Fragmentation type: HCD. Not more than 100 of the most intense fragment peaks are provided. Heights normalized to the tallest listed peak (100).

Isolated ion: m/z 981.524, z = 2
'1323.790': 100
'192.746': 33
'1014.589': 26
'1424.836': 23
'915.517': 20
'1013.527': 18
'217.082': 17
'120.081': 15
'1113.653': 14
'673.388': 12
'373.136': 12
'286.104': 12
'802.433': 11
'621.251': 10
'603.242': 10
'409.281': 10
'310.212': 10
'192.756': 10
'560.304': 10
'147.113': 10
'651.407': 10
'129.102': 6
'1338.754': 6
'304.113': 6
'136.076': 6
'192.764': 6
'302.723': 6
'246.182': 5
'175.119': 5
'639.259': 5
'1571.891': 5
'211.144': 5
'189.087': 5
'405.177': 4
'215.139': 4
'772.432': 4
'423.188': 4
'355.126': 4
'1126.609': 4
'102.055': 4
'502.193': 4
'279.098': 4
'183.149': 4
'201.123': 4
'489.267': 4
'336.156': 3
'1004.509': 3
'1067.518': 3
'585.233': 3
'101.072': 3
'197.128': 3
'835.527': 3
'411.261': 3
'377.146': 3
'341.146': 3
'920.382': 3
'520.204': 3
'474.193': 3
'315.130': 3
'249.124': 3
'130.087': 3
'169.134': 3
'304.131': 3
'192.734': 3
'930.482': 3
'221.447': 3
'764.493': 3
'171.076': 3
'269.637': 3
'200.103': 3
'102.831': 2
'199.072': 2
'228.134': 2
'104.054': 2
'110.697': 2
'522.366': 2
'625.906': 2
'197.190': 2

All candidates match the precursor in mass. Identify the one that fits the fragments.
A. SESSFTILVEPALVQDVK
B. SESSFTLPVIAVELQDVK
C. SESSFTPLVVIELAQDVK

Candidate C. Compare the matched b and y ions: 9 for A, 11 for B and 14 for C.

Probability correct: 99%
Explained peaks: 147.113 y_1+ +K, 246.182 y_2+ +V, 489.267 y_4+ +QD, 560.304 y_5+ +A, 673.388 y_6+ +L, 802.433 y_7+ +E, 915.517 y_8+ +I, 1014.589 y_9+ +V, 1113.653 y_10+ +V, 1323.790 y_12+ +PL, 1424.836 y_13+ +T, 217.082 b_2+ +SE, 304.113 b_3+ +S, 639.259 b_6+ +SFT, 129.102 y_1-H2O+, 130.087 y_1-NH3+, 199.072 b_2-H2O+, 286.104 b_3-H2O+, 373.136 b_4-H2O+, 520.204 b_5-H2O+, 621.251 b_6-H2O+, 189.087 a_2+, 183.149 internal PL-CO, 200.103 internal AQ, 211.144 internal PL, 249.124 internal FT, 310.212 internal PLV, 315.130 internal AQD, 336.156 internal SFT, 409.281 internal PLVV, 411.261 internal TPLV, 423.188 internal SSFT, 522.366 internal PLVVI, 651.407 internal PLVVIE, 101.072 imm. Q, 102.055 imm. E, 120.081 imm. F